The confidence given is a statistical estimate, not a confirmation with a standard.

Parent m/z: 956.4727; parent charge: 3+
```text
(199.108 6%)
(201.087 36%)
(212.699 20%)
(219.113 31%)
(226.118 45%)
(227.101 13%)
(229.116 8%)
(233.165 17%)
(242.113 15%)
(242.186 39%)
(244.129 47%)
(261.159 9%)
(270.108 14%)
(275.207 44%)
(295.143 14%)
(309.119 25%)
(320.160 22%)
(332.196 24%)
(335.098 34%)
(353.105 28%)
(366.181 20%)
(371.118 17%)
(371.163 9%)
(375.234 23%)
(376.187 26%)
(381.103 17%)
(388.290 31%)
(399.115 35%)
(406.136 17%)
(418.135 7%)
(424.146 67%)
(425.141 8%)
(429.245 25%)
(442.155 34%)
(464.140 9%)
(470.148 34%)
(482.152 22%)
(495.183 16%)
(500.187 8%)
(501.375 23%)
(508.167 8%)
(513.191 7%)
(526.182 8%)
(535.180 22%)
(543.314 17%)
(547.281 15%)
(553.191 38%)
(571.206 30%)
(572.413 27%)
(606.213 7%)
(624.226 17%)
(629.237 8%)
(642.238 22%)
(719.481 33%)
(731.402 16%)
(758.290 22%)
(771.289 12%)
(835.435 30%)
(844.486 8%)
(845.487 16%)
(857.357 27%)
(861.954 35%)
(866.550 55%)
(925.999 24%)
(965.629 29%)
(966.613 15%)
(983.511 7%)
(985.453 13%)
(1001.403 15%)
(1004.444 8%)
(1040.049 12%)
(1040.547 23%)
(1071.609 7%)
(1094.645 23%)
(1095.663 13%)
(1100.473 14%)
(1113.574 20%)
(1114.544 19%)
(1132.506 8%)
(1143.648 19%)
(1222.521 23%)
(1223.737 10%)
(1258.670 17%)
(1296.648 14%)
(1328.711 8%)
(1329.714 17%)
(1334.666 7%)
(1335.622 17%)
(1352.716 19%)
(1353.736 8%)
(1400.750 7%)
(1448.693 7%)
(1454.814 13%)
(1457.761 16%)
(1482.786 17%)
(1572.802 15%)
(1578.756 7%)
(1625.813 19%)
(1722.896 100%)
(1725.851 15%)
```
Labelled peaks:
- y2+, 275.207
- y3+, 388.290
- y4+, 501.375
- y5+, 572.413
- y6+, 719.481
- y7+, 866.550
- y8+, 965.629
- y9+, 1094.645
- y14+, 1625.813
- y15+, 1722.896
- y15++, 861.954
- y16++, 925.999
- y17++, 983.511
- y18++, 1040.049
- y19++, 1113.574
- b2+, 201.087
- b5+, 470.148
- b6+, 571.206
- b7+, 642.238
- b6-H2O+, 553.191
- b7-H2O+, 624.226
- b8-H2O+, 771.289
- a3+, 270.108
- a5+, 442.155
- internal PGS, 242.113
- internal TAF, 320.160
- internal AFL, 332.196
- internal FFA, 366.181
- internal N[-17.0265]GDT, 371.118
- internal FLD, 376.187
- internal EN[-17.0265]GD, 399.115
- internal PGSEEE, 629.237
- y18++ M+1, 1040.547
Putative peptide: AEN[-17.0265]GDTAFLDKPGSEEEEVFFALLKK
Probability correct: 70%

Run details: The biological material was derived from Hyphomicrobium sp. MC8b. Sample conditions: strain: MC8b; material: cells; medium: mineral minimal medium; time: exponential phase; genome: PRJEB40967. The digest was prepared with trypsin. Mass spectrometer used: Q Exactive HF.